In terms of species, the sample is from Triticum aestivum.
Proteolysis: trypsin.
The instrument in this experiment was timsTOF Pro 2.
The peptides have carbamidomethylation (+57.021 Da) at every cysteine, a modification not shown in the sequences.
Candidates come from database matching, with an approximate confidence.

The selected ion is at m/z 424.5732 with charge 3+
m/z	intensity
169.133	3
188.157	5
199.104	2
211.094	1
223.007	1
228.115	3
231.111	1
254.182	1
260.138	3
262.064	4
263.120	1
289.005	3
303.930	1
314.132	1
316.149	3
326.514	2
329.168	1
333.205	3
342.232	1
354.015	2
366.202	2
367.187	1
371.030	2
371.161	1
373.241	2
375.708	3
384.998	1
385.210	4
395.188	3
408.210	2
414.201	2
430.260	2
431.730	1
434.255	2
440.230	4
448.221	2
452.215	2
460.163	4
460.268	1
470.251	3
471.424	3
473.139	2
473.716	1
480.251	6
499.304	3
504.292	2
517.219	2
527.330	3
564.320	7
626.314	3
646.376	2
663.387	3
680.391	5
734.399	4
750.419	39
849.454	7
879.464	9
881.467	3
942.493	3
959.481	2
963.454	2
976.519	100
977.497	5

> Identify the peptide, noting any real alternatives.
- VPVPESVNFKR	confident, 99%

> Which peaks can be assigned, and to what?
564.320 y4+ | 663.387 y5+ | 750.419 y6+ | 375.708 y6++ | 879.464 y7+ | 440.230 y7++ | 976.519 y8+ | 959.481 y8-NH3+ | 480.251 y8-NH3++ | 169.133 a2+ | 314.132 internal-PES | 316.149 internal-ESV